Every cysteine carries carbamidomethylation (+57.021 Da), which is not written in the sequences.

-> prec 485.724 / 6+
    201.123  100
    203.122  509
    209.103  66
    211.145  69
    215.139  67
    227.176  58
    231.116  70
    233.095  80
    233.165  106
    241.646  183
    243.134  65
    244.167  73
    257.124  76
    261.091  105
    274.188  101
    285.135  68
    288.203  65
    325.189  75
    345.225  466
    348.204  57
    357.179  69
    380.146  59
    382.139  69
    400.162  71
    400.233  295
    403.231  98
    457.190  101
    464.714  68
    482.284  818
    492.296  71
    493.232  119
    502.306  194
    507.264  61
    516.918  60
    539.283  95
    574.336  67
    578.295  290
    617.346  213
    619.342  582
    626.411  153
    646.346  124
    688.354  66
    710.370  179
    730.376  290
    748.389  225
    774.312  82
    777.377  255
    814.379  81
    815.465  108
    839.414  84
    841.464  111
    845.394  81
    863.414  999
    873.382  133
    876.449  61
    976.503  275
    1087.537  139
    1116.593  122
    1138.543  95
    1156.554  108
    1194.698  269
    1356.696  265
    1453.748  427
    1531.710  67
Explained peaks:
274.188  y2 +VR
345.225  y3 +A
482.284  y4 +H
241.646  y4^2
619.342  y5 +H
748.389  y6 +E
863.414  y7 +D
976.503  y8 +I
516.918  y13^3
231.116  b2 +MV
873.382  b7
730.376  y6-18
845.394  y7-18
1087.537  y9-17
1531.710  y13-17
203.122  a2
209.103  HA internal
211.145  PL internal
285.135  FH internal
348.204  PLH internal
357.179  QID internal
382.139  DEH internal
400.162  DFH internal
Putative peptide: MVDFHGWMM(+15.99)PLHYGSQIDEHHAVR 50% / MVDFHGWM(+15.99)MPLHYGSQIDEHHAVR 40%
Same sequence; the site is what is uncertain.
Observed mass: 2908.300 Da

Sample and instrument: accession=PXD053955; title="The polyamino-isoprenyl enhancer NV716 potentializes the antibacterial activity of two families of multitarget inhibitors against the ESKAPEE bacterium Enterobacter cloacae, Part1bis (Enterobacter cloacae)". This one is from Enterobacter cloacae. Sample conditions: strain: ATCC 23355; material: cell lysate; extract: streptavidin enrichment of click-labelled proteins. Protease used: trypsin. The spectra were recorded on Q Exactive Plus. Processing: isotope clusters collapsed and converted to charge 1; other peaks left as measured.